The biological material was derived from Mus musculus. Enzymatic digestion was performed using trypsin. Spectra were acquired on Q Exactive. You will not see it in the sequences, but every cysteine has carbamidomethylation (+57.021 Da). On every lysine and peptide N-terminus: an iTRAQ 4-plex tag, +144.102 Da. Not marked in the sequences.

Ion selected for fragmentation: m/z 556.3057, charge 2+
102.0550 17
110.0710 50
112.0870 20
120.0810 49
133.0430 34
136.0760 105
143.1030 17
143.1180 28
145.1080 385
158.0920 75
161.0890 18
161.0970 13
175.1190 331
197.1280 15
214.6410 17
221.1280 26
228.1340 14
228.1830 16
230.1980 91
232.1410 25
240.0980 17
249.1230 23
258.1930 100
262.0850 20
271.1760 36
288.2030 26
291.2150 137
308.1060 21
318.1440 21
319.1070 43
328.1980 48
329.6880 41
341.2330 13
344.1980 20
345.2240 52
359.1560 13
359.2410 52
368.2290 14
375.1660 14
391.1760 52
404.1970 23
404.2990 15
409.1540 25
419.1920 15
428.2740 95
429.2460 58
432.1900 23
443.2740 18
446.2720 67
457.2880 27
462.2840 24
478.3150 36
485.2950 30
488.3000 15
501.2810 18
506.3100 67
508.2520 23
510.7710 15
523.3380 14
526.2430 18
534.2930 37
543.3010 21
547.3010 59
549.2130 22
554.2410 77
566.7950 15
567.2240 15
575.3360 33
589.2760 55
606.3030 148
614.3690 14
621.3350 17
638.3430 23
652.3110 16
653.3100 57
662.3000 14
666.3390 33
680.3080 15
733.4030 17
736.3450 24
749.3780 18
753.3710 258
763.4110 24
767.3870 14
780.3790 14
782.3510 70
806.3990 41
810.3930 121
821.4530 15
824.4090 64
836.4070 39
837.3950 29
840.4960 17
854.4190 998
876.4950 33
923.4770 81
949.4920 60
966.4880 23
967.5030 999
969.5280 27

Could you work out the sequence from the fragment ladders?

The precursor at m/z 556.3057 with charge 2+ has a neutral mass of 1110.597 Da.

The y series is read from the C-terminus and starts from water plus a proton (19.018):
y1 175.1190: +156.1012 = R
y2 288.2030: +113.0840 = L/I
y3 345.2240: +57.0210 = G
y4 446.2720: +101.0480 = T
y5 606.3030: +160.0310 = C(+57.02)
y6 753.3710: +147.0680 = F
y7 854.4190: +101.0480 = T
Mass difference, last y ion to MH+: 257.19 = L/I with the terminal +144.10

b ladder as read from the N-terminus, with a proton (1.007) as the base:
b1 258.1930: +257.1857 = L/I with the terminal +144.10
b2 359.2410: +101.0480 = T
b3 506.3100: +147.0690 = F
b4 666.3390: +160.0290 = C(+57.02)
b5 767.3870: +101.0480 = T
b6 824.4090: +57.0220 = G
Gap between the last b ion and the whole peptide (MH+, less water): 269.18 = a gap that could be L/I + R

The matched peptide reads ITFCTGIR and has a calculated mass of 1110.598 Da. Caveat: nothing in these steps tells L from I.

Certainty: 99%
Peaks accounted for: 175.1190 y1, 288.2030 y2, 345.2240 y3, 446.2720 y4, 606.3030 y5, 753.3710 y6, 854.4190 y7, 258.1930 b1, 359.2410 b2, 506.3100 b3, 666.3390 b4, 767.3870 b5, 824.4090 b6, 158.0920 y1-NH3, 271.1760 y2-NH3, 328.1980 y3-NH3, 429.2460 y4-NH3, 589.2760 y5-NH3, 736.3450 y6-NH3, 836.4070 y7-H2O, 837.3950 y7-NH3, 341.2330 b2-H2O, 488.3000 b3-H2O, 749.3780 b5-H2O, 806.3990 b6-H2O, 230.1980 a1, 478.3150 a3, 638.3430 a4, 547.3010 precursor-H2O^2+, 221.1280 TF-CO internal, 249.1230 TF internal, 262.0850 CT internal, 308.1060 FC internal, 319.1070 CTG internal, 409.1540 TFC internal, 432.1900 CTGI internal, 112.0870 imm R-NH3, 120.0810 imm F, 133.0430 imm C(cam), 145.1080 intact tag